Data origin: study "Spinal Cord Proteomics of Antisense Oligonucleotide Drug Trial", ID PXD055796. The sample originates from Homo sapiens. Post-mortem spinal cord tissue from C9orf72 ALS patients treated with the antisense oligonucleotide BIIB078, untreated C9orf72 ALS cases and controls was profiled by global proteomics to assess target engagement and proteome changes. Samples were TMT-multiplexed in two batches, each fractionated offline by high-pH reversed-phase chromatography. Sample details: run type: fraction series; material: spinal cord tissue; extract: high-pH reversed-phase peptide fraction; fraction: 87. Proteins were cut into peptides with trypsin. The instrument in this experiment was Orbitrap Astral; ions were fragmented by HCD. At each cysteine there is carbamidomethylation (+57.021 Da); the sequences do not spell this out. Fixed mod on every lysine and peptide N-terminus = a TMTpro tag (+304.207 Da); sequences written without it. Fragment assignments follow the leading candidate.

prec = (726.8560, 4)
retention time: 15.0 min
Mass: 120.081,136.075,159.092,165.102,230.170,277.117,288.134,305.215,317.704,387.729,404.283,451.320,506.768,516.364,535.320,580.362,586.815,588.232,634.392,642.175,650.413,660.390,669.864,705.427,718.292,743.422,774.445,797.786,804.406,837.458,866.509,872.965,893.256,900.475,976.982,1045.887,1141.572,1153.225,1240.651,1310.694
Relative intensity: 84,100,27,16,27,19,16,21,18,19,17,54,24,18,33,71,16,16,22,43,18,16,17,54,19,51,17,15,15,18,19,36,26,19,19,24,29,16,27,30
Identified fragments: 451.320 y(1) +K, 580.362 y(2) +E, 743.422 y(3) +Y, 404.283 b(1) +V, 535.320 b(2) +M, 634.392 b(3) +V, 705.427 b(4) +A, 1141.572 b(7) +CFE, 1240.651 b(8) +V, 277.117 int. FE, 288.134 int. TW, 120.081 F immonium, 136.075 Y immonium, 159.092 W immonium, 305.215 tag ion
Top hit: VMVACFEVFQTWDDEYEK
Confidence: almost certain
Modifications: only the fixed ones
Theoretical neutral mass: 2903.4007 Da
Precursor mass error: -2.0 ppm
Share of listed intensity explained: 54%
Source protein: Cytoplasmic dynein 1 heavy chain 1 (DYNC1H1, Q14204)
Protein positions: 412-429
Species: Homo sapiens
Neutral mass: 2903.395 Da